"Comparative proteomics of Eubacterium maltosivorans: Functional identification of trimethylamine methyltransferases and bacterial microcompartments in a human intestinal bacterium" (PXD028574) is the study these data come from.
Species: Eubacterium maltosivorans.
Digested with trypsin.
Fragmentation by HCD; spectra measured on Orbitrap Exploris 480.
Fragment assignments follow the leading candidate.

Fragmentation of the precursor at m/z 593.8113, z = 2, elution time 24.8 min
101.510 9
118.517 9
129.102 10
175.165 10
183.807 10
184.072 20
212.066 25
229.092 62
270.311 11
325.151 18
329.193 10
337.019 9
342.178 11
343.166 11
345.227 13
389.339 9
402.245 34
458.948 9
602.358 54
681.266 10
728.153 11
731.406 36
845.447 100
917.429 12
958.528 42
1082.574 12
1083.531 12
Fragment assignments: y3 345.227, y4 402.245, y6 602.358, y7 731.406, y8 845.447, y9 958.528, b2 229.092, b3 342.178, b2-17 212.066, b3-17 325.151
Top candidate: NNLNESLGGLR (0.99)
Modifications: none
Elemental formula: C48H83N17O18
Explained intensity: 68%
Bond coverage: 6 of 10
Protein: Ribosome-recycling factor (frr, A0A2A5TA57)
Residues: 18-28
Organism: Eubacterium maltosivorans
Precursor neutral mass: 1185.608 Da
Residues whose order the peaks leave open: S6-L7, G9-R11